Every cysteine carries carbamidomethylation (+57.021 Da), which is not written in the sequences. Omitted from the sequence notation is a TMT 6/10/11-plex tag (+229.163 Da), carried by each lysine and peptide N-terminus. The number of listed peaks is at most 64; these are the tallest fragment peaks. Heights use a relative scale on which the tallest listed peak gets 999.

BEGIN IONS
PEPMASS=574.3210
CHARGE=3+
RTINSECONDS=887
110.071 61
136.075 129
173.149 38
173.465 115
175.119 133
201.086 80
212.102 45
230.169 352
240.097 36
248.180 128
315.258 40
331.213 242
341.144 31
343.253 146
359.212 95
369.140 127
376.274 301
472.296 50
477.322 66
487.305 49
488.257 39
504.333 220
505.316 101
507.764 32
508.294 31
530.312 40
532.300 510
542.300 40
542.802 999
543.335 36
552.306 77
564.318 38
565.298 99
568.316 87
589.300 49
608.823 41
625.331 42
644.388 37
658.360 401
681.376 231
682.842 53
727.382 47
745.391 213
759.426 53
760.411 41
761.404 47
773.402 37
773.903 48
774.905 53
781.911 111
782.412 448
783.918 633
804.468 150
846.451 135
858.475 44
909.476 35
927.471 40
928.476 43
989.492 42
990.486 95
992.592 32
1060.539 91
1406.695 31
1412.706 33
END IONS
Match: EIADSISDREK (confidence 99%)
PTMs: only the fixed ones
Formula: C67[13C]8H127N17[15N]2O26
Theoretical neutral mass: 1719.9409 Da
Precursor mass error: +0.2 ppm
Intensity explained: 36%
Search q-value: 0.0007
Organism: Chaetomium thermophilum
Peak assignments: 376.274 y1, 505.316 y2, 331.213 y3²⁺, 532.300 y7²⁺, 625.331 y9²⁺, 359.212 b1, 472.296 b2, 543.335 b3, 658.360 b4, 745.391 b5, 858.475 b6, 1060.539 b8, 608.823 b9²⁺, 487.305 y2-H2O, 644.388 y3-NH3, 846.451 y5-NH3, 727.382 b5-H2O, 568.316 prec-H2O³⁺, 230.169 whole tag

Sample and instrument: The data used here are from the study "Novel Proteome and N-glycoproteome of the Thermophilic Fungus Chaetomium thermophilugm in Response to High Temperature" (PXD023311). Derived from Thermochaetoides thermophila. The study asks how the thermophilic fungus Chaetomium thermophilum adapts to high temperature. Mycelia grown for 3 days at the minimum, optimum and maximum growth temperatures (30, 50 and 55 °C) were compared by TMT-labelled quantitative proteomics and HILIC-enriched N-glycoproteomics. Experimental condition: strain: CGMCC 3.17990; material: mycelium; medium: CCM medium; time: 3 days growth; temperature: 30, 50 and 55 °C mixed in one TMT set; fraction: 5. The protease here was trypsin. Precursors were fragmented using HCD; instrument: Q Exactive Plus.